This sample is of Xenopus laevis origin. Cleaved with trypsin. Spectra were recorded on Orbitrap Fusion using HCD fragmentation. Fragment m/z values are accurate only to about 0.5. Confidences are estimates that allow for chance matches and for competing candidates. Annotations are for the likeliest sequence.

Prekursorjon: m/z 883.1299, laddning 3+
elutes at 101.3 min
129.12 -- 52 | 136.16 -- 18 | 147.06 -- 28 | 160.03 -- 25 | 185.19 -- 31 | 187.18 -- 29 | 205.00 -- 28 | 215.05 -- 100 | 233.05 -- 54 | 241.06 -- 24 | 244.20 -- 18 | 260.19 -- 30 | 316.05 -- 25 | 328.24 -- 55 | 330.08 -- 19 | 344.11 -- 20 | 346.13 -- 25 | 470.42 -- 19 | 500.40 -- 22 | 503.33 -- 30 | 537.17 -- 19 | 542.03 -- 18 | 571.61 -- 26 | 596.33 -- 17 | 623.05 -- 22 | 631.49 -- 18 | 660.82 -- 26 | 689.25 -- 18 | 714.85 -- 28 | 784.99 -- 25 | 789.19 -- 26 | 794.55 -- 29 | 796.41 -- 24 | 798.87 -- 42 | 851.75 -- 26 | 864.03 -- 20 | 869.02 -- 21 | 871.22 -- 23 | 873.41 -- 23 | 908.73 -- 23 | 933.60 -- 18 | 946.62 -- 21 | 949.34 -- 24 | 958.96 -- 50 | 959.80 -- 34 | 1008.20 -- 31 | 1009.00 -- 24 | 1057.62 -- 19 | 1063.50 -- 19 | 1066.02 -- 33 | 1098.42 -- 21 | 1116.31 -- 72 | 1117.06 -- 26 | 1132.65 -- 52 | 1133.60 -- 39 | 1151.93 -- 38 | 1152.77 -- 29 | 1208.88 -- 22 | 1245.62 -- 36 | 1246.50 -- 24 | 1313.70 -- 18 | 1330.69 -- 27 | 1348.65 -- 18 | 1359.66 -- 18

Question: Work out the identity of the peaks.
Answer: 147.06 -> y1+ +K; 260.19 -> y2+ +I; 503.33 -> y5+ +GAD; 1132.65 -> y11+; 1245.62 -> y12+ +L; 851.75 -> y16++; 958.96 -> y18++ +TL; 1008.20 -> y19++ +V; 1066.02 -> y20++ +D; 1116.31 -> y21++ +T; 1151.93 -> y22++ +A; 233.05 -> b2+ +MT; 346.13 -> b3+ +L; 946.62 -> b9+; 129.12 -> y1-H2O+; 215.05 -> b2-H2O+; 328.24 -> b3-H2O+; 205.00 -> a2+; 784.99 -> b15-H2O++ or y15-H2O++; 1133.60 -> y11+ 13C; 1246.50 -> y12+ 13C

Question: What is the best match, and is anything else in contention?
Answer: MTLATDVTLDDLILAKDDLSGADIK
Confidence in the match: 0.99

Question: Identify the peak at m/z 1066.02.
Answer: m/z 1066.02: y20++, the last 20 residues (DVTLDDLILAKDDLSGADIK), charge 2+.

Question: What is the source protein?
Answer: 26S proteasome regulatory subunit 4 (psmc1.L, Q7SYS3), residues 372 to 396 (not unique: other genes encoding it, 1).